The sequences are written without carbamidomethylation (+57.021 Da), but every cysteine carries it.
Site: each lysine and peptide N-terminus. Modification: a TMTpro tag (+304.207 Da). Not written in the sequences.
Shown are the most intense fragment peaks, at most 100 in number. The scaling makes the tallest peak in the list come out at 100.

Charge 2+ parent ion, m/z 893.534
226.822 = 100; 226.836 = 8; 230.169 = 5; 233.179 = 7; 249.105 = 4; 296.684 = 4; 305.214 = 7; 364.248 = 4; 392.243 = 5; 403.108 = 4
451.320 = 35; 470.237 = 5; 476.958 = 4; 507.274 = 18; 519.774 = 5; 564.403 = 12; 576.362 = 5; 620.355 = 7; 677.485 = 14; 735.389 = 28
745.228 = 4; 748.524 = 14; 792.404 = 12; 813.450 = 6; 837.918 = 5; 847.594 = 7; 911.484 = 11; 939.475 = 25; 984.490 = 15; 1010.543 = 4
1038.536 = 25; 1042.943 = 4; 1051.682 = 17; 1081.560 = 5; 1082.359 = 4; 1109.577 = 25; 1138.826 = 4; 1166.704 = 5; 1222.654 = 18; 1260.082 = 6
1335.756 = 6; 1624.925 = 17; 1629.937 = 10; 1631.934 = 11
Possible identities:
- SDIDGFVALLK (prob. 99%)
Elemental formula: C70[13C]14H138N14[15N]4O23
Intensity explained: 55%
Source protein: Low specificity L-threonine aldolase protein (lta, Q6MM36)
Observed mass: 1785.053 Da
Fragment annotation: 305.214 is whole tag, 364.248 is a1, 392.243 is b1, 451.320 is y1, 507.274 is b2, 564.403 is y2, 620.355 is b3, 677.485 is y3, 735.389 is b4, 748.524 is y4, 792.404 is b5, 847.594 is y5, 911.484 is a6, 939.475 is b6, 1010.543 is a7, 1038.536 is b7, 1051.682 is y7, 1109.577 is b8, 1166.704 is y8, 1222.654 is b9, 1335.756 is b10

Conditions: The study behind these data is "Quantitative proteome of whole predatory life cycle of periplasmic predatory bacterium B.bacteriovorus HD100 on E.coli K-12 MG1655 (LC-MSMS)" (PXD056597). organism=Bdellovibrio bacteriovorus HD100. Sample details: strain: HD100 and K-12 MG1655; material: cell pellet; genotype: wild type; medium: Ca/HEPES buffer. Protease: trypsin. Instrument of acquisition: Orbitrap Fusion Lumos.